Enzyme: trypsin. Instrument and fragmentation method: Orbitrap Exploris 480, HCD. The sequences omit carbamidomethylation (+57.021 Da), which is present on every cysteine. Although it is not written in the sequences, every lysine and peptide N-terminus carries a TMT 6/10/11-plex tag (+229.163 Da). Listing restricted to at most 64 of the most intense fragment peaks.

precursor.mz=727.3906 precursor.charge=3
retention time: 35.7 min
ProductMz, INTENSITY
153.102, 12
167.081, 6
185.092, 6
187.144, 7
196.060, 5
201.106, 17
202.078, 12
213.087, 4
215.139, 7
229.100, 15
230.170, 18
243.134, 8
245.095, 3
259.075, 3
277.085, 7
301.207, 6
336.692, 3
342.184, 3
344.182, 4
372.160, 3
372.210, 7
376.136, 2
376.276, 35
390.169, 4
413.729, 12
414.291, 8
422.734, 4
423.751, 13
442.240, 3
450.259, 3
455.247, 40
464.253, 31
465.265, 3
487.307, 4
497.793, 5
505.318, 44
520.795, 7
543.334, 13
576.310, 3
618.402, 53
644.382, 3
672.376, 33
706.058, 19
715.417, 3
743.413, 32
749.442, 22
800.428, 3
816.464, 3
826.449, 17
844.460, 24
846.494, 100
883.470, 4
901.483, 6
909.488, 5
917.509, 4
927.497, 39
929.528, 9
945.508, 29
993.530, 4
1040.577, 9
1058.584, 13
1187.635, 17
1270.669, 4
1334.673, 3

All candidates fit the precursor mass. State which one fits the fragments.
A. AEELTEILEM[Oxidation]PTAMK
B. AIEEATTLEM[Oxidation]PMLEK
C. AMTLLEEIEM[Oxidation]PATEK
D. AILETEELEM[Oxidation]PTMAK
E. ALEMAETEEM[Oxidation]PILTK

B

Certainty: firm, 99%
Marked peaks: [(187.144, "internal-TL-CO"), (201.106, "internal-PM-CO"), (215.139, "internal-TL"), (229.100, "internal-PM"), (230.170, "whole tag"), (243.134, "internal-IE"), (245.095, "internal-M[Oxidation]P"), (259.075, "internal-EM[Oxidation]-H2O"), (277.085, "internal-EM[Oxidation]"), (301.207, "b1"), (342.184, "internal-PML"), (344.182, "internal-TLE"), (372.160, "internal-LEM[Oxidation]-H2O"), (376.136, "internal-M[Oxidation]PM"), (376.276, "y1"), (390.169, "internal-LEM[Oxidation]"), (414.291, "b2"), (423.751, "y5 2+"), (487.307, "y2-H2O"), (505.318, "y2"), (543.334, "b3"), (618.402, "y3"), (644.382, "a4"), (672.376, "b4"), (706.058, "prec-CH4SO 3+"), (715.417, "a5"), (743.413, "b5"), (749.442, "y4"), (816.464, "a6"), (826.449, "b6-H2O"), (844.460, "b6"), (846.494, "y5"), (917.509, "a7"), (927.497, "b7-H2O"), (929.528, "y6-CH4SO"), (945.508, "b7"), (993.530, "y6"), (1040.577, "b8-H2O"), (1058.584, "b8"), (1187.635, "b9"), (1270.669, "b10-CH4SO"), (1334.673, "b10")]